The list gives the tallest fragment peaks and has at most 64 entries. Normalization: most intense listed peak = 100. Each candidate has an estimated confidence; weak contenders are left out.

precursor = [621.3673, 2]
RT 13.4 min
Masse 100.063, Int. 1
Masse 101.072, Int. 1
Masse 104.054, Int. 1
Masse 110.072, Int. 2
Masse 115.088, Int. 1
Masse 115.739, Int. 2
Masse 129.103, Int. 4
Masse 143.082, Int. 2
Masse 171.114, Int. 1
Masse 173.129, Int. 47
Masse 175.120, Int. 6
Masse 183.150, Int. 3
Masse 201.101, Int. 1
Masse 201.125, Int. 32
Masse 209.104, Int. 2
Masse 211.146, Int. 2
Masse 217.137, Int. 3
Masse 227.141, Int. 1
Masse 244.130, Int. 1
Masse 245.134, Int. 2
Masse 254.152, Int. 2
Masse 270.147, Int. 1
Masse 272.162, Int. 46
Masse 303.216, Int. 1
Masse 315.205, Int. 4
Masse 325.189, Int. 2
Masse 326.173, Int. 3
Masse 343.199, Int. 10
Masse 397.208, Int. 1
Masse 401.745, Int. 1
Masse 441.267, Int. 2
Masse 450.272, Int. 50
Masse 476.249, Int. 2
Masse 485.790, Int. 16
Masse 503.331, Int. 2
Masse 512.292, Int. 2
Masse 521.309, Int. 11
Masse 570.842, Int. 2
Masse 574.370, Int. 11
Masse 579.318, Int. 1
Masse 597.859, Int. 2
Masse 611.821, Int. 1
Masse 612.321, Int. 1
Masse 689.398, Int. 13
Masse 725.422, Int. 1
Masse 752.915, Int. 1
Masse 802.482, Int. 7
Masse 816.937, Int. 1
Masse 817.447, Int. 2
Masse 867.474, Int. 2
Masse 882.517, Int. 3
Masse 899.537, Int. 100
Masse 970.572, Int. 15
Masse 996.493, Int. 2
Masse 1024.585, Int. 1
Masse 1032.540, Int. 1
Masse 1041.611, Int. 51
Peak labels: 175.120 [y1] | 303.216 [y2] | 503.331 [y4] | 574.370 [y5] | 689.398 [y6] | 802.482 [y7] | 401.745 [y7(2+)] | 899.537 [y8] | 450.272 [y8(2+)] | 970.572 [y9] | 485.790 [y9(2+)] | 1041.611 [y10] | 521.309 [y10(2+)] | 570.842 [y11(2+)] | 201.125 [b2] | 272.162 [b3] | 343.199 [b4] | 882.517 [y8-NH3] | 441.267 [y8-H2O(2+)] | 1024.585 [y10-NH3] | 254.152 [b3-H2O] | 325.189 [b4-H2O] | 173.129 [a2] | 315.205 [a4] | 115.088 [int(AA-CO)] | 143.082 [int(AA)] | 171.114 [int(VA)] | 183.150 [int(PL-CO)] | 211.146 [int(PL)] | 326.173 [int(PLD)] | 397.208 [int(APLD)]
Match: TVAAPLDATVKR
Reliability: 0.99
Could also be: none
Modified residues: none
Monoisotopic mass: 1240.7139 Da
Mass error: +4.9 ppm
Share of listed intensity explained: 92%
Cleavages seen: 10 of 11
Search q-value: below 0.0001
Precursor neutral mass: 1240.720 Da
Order taken from the database: T9-V10

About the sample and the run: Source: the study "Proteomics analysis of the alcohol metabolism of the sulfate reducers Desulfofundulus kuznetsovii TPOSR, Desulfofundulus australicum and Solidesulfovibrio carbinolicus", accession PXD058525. Sample details: material: cells; genotype: wild type; treatment: electron donor: ethanol; dose: 20 mM; medium: sulfate basal medium with cobalt and vitamin B12; time: mid-exponential phase. The proteins underwent trypsin digestion. Spectra were recorded on Orbitrap Exploris 480 using HCD fragmentation.